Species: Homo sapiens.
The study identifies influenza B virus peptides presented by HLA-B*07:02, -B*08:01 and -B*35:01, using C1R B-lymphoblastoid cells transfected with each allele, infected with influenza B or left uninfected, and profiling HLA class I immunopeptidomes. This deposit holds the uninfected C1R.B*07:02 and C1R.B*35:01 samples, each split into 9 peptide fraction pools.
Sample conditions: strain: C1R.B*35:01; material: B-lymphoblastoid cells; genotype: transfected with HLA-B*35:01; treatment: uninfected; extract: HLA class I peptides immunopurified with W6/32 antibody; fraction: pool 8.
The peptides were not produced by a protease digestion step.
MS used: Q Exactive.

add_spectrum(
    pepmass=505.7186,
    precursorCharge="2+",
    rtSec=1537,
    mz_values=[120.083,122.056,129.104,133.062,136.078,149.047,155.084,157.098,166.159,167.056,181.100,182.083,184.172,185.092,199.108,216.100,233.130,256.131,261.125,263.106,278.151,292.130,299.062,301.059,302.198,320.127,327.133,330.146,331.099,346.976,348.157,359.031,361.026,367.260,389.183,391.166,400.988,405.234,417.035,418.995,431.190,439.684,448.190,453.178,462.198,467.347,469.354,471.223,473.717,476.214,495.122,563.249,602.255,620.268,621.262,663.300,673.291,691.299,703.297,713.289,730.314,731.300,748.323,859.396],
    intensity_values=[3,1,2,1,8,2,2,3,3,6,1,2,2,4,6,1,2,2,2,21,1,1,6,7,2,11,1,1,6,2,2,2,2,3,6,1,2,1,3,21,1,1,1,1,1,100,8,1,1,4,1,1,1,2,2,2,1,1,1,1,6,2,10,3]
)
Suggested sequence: SPYQSGAGPM[+15.9949]
Estimated probability: 99%
Other possibilities: none
Modifications: oxidation on M10
Explained intensity: 32%
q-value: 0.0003
Source protein: Nuclear factor NF-kappa-B p100 subunit (NFKB2, Q00653)
Location: 386-395
Taxon: Homo sapiens
Precursor neutral mass: 1009.423 Da
Stretches of unproven order: S1-P2, P9-M10
Peak identities: 136.078 (imm Y) | 157.098 (a2) | 185.092 (b2) | 199.108 (y2-CH4SO) | 216.100 (SGA internal) | 256.131 (y3-CH4SO) | 263.106 (y2) | 320.127 (y3) | 330.146 (b3-H2O) | 348.157 (b3) | 389.183 (PYQ internal) | 391.166 (y4) | 448.190 (y5) | 471.223 (y6-CH4SO) | 473.717 (parent-CH4SO++) | 476.214 (b4) | 563.249 (b5) | 602.255 (b6-H2O) | 620.268 (b6) | 673.291 (b7-H2O) | 691.299 (b7) | 730.314 (b8-H2O) | 731.300 (b8-NH3) | 748.323 (b8) | 859.396 (y9-CH4SO)